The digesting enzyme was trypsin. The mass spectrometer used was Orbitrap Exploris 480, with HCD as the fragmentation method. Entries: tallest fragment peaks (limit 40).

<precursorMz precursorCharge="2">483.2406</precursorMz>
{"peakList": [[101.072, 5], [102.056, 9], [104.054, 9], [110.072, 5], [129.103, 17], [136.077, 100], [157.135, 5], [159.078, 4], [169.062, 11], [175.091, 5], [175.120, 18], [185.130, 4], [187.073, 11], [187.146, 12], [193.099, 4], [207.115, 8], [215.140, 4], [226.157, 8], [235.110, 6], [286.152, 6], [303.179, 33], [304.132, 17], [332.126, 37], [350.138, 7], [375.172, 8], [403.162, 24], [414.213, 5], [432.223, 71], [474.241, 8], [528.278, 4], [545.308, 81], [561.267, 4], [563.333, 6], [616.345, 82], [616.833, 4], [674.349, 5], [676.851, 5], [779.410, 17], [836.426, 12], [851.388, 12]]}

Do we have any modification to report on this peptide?
The answer is no.

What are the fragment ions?
* 175.120 = y1 +R
* 303.179 = y2 +Q
* 432.223 = y3 +E
* 545.308 = y4 +L
* 616.345 = y5 +A
* 779.410 = y6 +Y
* 836.426 = y7 +G
* 187.073 = b2 +EG
* 350.138 = b3 +Y
* 286.152 = y2-NH3
* 414.213 = y3-H2O
* 528.278 = y4-NH3
* 169.062 = b2-H2O
* 332.126 = b3-H2O
* 403.162 = b4-H2O
* 102.056 = a1
* 159.078 = a2
* 474.241 = p-H2O++
* 157.135 = int(AL-CO)
* 185.130 = int(AL)
* 207.115 = int(YA-CO)
* 235.110 = int(YA)
* 101.072 = immonium Q
* 136.077 = immonium Y

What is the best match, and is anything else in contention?
EGYALEQR
Confidence: 99%